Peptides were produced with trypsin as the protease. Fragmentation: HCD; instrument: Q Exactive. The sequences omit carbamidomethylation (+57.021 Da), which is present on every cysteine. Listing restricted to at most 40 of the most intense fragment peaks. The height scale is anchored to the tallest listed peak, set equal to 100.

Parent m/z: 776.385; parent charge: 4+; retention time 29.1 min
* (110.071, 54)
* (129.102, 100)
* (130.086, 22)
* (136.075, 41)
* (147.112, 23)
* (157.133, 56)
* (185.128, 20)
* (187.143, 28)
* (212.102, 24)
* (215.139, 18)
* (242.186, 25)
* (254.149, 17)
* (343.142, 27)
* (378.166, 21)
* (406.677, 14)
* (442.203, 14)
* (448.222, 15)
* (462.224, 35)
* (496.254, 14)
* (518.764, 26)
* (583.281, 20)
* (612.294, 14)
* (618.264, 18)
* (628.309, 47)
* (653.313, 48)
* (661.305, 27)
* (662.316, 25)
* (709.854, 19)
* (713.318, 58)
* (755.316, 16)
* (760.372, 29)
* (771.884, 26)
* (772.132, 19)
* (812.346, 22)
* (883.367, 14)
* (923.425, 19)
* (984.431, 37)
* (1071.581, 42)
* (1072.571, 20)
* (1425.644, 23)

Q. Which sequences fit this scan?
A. ALSDHHVYLEGTLLKPNMVTAGHSCSHK (99%)

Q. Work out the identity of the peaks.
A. {"110.071": "imm(H)", "129.102": "y1-H2O", "130.086": "y1-NH3", "136.075": "imm(Y)", "147.112": "y1", "157.133": "a2", "185.128": "b2", "187.143": "int. TL-CO", "212.102": "int. PN", "215.139": "int. TL", "242.186": "int. LK", "254.149": "b3-H2O", "343.142": "int. PNM", "378.166": "y6++", "406.677": "y7++", "462.224": "b8++", "518.764": "b9++", "583.281": "b10++", "618.264": "y5", "653.313": "b12-H2O++", "661.305": "b6", "662.316": "b12++", "709.854": "b13-H2O++", "713.318": "y13++", "755.316": "y6", "760.372": "b7", "771.884": "precursor-H2O++++", "772.132": "precursor-NH3++++", "812.346": "y7", "923.425": "b8", "984.431": "y9", "1425.644": "y13"}

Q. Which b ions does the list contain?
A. b2, b6, b7, b8, b9, b10 and b12.

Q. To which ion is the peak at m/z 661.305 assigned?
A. Identity of m/z 661.305: b6 - the first 6 residues (ALSDHH), charge 1+.

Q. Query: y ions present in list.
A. y1, y5, y6, y7, y9 and y13.

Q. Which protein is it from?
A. Fructose-bisphosphate aldolase A (B5DGM7), residues 216 to 243 (other genes whose proteins hold it: 2).